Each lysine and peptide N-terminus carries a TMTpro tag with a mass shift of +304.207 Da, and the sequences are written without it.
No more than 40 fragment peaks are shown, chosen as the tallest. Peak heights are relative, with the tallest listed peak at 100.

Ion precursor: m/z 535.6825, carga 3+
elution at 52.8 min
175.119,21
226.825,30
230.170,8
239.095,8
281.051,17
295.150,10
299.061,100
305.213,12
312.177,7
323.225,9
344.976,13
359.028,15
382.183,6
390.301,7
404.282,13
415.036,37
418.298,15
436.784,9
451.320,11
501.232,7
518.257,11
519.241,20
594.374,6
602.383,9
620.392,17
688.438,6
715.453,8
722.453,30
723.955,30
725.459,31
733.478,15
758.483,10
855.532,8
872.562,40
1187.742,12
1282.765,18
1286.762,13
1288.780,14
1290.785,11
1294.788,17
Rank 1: ITTLPPAKR (0.99)
Molecular formula: C61[13C]14H131N15[15N]4O18; Calculated monoisotopic mass: 1604.0271 Da; Bonds covered: 4 of 8; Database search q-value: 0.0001; Neutral mass: 1604.026 Da; Residues the ladder does not order: P5-K8
Labelled peaks:
175.119 y1
305.213 cleaved tag
390.301 a1
418.298 b1
436.784 y5²⁺
594.374 y8²⁺
602.383 b3-H2O
620.392 b3
733.478 b4
758.483 y4-NH3
855.532 y5-NH3
872.562 y5
1187.742 y8

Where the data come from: The digestion used trypsin. The measurements were made on Orbitrap Fusion Lumos.